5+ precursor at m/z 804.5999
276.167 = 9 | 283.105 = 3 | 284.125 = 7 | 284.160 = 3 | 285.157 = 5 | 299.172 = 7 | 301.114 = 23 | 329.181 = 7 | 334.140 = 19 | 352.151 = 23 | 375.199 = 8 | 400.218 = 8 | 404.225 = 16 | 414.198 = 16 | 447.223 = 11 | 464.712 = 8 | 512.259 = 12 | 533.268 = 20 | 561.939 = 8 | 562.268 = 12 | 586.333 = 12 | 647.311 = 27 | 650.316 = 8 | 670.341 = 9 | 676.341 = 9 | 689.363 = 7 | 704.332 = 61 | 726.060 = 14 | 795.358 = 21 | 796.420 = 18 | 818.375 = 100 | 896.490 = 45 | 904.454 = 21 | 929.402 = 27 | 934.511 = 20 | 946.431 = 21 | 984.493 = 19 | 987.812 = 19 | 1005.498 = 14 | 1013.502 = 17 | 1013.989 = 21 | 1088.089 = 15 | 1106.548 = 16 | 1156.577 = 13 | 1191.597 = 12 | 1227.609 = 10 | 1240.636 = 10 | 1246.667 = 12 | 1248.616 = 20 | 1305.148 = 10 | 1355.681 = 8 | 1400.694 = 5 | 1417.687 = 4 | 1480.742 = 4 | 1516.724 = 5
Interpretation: SYTLNAVSFHFLGEQKEDVQHSIITDLQNGNEQTR
Assignment confidence: strong, 90%
PTMs: none | Molecular formula: C174H268N50O60 | Calculated mass: 4017.9457 Da | Mass error: +4.3 ppm | Matched intensity: 47% | Bonds covered: 9 of 34 | Source protein: DNA polymerase delta catalytic subunit (Pold1, P52431) | Location: 469-503 | Measured neutral mass: 4017.963 Da | Order not shown by the fragments: S1-T3, L4-A6, V7-L27, T34-R35
Assigned peaks:
y2 276.167
y3 404.225
y4 533.268
y5 647.311
y6 704.332
y7 818.375
y8 946.431
b3 352.151
b6 650.316
y8-NH3 929.402
y8-H2O^2 464.712
b3-H2O 334.140
b4-H2O 447.223
p^4 1005.498
int(GNE-H2O) 283.105
int(NAV) 285.157
int(LNA) 299.172
int(GNE) 301.114
int(TLN) 329.181
int(TLNA) 400.218

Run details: Organism of origin: Mus musculus. The digest was prepared with trypsin. Tandem mass spectra were obtained on Q Exactive HF-X by means of HCD fragmentation.